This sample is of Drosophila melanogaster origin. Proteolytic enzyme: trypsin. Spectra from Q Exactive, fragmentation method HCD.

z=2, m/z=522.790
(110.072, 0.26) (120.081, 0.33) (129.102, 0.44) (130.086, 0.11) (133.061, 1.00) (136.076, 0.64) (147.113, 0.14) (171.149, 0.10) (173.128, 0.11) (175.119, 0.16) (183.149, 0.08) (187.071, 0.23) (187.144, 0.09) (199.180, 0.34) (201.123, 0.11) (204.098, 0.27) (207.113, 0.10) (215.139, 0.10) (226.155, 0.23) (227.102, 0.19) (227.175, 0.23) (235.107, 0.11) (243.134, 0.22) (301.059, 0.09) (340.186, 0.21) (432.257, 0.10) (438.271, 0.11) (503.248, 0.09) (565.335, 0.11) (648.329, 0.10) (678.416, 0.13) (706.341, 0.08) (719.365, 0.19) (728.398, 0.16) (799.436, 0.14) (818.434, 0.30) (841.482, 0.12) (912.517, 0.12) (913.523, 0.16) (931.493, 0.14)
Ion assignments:
133.061,y1
136.076,Y immonium
183.149,a2
187.071,y2-NH3
204.098,y2
340.186,int(PEI)
503.248,int(PEIY)
565.335,b5
678.416,b6
706.341,y6
728.398,int(PKPEIY)
841.482,b7
912.517,b8
931.493,y8
Top hit: IPKPEIYAN, 0.99
Modifications: none | Formula: C49H77N11O14 | Intensity explained: 42% | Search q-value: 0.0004 | Protein match: QKR58E-1 (qkr58E-1, O44435) | Position in protein: 96-104 | Species: Drosophila melanogaster | Cleavage: one end was not made by the enzyme | Order not shown by the fragments: P2-K3, P4-E5